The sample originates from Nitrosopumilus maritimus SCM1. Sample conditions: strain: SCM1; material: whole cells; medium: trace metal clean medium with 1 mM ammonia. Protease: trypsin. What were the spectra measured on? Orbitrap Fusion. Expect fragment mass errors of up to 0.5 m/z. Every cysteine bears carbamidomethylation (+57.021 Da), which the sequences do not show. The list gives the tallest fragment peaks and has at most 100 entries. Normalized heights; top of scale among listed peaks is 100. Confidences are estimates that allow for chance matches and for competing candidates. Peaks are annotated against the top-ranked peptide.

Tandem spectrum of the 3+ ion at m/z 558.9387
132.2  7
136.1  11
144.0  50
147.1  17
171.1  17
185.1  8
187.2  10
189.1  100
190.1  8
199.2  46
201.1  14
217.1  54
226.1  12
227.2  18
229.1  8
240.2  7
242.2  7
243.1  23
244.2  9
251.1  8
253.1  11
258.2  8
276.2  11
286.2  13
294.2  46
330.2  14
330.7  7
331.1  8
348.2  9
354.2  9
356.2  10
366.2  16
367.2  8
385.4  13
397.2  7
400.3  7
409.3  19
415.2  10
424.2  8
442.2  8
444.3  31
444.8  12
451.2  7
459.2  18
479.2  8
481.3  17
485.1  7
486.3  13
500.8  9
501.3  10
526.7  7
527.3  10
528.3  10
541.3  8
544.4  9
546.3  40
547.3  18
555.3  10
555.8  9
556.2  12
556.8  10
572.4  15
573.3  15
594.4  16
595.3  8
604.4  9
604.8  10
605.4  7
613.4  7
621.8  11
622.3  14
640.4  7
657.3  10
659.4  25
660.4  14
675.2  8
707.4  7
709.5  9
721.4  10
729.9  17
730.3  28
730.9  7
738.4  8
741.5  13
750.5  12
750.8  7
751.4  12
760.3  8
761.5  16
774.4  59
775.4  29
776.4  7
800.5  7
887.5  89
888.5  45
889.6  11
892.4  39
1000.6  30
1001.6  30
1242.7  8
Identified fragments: y1 = 147.1, a2 = 189.1, b2-H2O = 199.2, b2 = 217.1, y2-H2O or a3 = 276.2, b3-H2O = 286.2, y2 = 294.2, y5²⁺ = 330.2, y3 = 409.3, b4-H2O or y10³⁺ = 415.2, b8-H2O²⁺ = 442.2, y7²⁺ = 444.3, b8²⁺ = 451.2, y8²⁺ = 501.3, y4-H2O = 528.3, y4 = 546.3, y4 iso1 = 547.3, y10²⁺ = 621.8, b6-H2O = 657.3, y5 = 659.4, y5 iso1 = 660.4, b6 = 675.2, y12²⁺ = 729.9, y6 = 774.4, y6 iso1 = 775.4, y7 = 887.5, y7 iso1 = 888.5, y8 = 1000.6, y10 = 1242.7
Candidate: DTSENQILDIHDFK (confident)
PTMs: none | Calculated mass: 1673.7897 Da | Intensity explained: 49% | Backbone bonds with an ion: 10 of 13 | Organism: Nitrosopumilus maritimus | Observed mass: 1673.794 Da | Stretches of unproven order: D1-T2, S3-E4, N5-Q6